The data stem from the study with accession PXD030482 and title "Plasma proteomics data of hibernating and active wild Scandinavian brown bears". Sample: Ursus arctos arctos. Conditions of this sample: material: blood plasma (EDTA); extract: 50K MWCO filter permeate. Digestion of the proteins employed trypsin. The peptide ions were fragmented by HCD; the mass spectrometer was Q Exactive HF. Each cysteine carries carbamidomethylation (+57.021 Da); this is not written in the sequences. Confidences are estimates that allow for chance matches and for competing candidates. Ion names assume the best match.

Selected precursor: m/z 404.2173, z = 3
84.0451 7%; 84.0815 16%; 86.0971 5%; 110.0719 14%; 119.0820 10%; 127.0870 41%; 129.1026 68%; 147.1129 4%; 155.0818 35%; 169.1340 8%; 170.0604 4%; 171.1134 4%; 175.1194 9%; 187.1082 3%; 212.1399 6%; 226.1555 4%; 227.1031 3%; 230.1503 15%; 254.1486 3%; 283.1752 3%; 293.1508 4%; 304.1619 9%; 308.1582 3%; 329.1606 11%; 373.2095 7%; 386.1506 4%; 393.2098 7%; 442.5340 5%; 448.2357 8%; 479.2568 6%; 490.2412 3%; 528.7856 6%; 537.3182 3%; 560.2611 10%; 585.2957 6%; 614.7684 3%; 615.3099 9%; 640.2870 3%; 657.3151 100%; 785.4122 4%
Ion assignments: 175.1194 is y1, 560.2611 is y5, 657.3151 is y6, 329.1606 is y6++, 785.4122 is y7, 393.2098 is y7++, 479.2568 is y9++, 528.7856 is y10++, 155.0818 is b2, 254.1486 is b3, 640.2870 is y6-NH3, 127.0870 is a2, 226.1555 is a3, 171.1134 is internal VA, 212.1399 is internal TK-H2O, 230.1503 is internal TK, 283.1752 is internal KPG, 386.1506 is internal PGAC, 84.0815 is imm(K-NH3)
Suggested sequence: GPVATKPGACPR
Chance of being right: 99%
Other contenders: -
Modified residues: only the fixed ones
Elemental formula: C51H87N17O15S
Calculated monoisotopic mass: 1209.6288 Da
Explained intensity: 61%
Backbone bonds with an ion: 6 of 11
Precursor neutral mass: 1209.630 Da